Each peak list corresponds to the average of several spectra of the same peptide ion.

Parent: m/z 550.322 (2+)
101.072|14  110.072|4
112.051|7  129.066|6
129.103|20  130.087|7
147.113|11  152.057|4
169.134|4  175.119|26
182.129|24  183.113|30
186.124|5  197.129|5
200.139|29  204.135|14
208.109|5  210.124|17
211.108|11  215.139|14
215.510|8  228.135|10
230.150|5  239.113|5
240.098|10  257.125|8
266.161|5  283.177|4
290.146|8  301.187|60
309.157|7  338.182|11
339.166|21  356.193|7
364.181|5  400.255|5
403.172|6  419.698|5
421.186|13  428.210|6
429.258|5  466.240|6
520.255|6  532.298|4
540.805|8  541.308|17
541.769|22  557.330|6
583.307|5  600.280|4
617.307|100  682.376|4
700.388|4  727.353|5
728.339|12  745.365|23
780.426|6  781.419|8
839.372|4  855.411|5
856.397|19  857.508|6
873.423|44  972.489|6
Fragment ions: 147.11 (y_1), 204.14 (y_2), 301.19 (y_3), 400.26 (y_4), 857.51 (y_8), 429.26 (y_8++), 700.39 (b_6), 129.10 (y_1-H2O), 130.09 (y_1-NH3), 186.12 (y_2-H2O), 283.18 (y_3-H2O), 583.31 (b_5-H2O), 682.38 (b_6-H2O), 215.14 (a_2)
Peptide matches:
1. EITKEVVPGK (confidence 0.99)
Elemental formula: C49H86N12O16
Calculated monoisotopic mass: 1098.6285 Da
Bond coverage: 5 of 9
Stretches of unproven order: E1-I2, T3-V6

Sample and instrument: organism=Escherichia coli. Fragmentation used: HCD.